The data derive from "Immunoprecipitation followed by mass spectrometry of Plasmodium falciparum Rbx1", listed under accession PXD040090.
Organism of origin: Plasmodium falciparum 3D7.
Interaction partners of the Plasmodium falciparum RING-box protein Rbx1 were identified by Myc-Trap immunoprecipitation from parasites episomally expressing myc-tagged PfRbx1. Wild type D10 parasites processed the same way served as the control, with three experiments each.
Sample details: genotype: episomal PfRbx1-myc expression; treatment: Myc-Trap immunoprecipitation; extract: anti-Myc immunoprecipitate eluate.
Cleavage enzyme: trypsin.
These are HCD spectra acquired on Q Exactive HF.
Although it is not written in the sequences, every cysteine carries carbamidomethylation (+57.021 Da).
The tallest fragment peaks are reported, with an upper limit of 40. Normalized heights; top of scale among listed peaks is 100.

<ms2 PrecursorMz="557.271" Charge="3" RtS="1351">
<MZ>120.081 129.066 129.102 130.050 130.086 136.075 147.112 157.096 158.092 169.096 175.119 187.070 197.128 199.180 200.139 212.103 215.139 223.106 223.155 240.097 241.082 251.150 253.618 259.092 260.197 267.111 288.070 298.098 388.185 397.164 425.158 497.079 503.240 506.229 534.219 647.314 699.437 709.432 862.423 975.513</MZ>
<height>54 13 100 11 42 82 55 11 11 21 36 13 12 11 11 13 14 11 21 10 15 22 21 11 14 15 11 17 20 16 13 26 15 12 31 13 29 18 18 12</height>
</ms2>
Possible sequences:
  HCVHIQFTEEEIK (very high, 99%)
PTMs: only the fixed ones
Formula: C73H112N20O23S
Calculated monoisotopic mass: 1668.7930 Da
Explained intensity: 43%
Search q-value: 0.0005
Protein: 26S proteasome regulatory subunit RPN1, putative (PF3D7_0205900, O96153)
Organism: Plasmodium falciparum
Residues whose order the peaks leave open: H1-C2, F7-E11
Fragment ions: 120.081 is imm(F) | 129.102 is y1-H2O+ | 130.086 is y1-NH3+ | 147.112 is y1+ | 260.197 is y2+ | 298.098 is b2+ | 388.185 is b6++ | 397.164 is b3+ | 503.240 is b8-H2O++ | 506.229 is a4+ | 534.219 is b4+ | 647.314 is b5+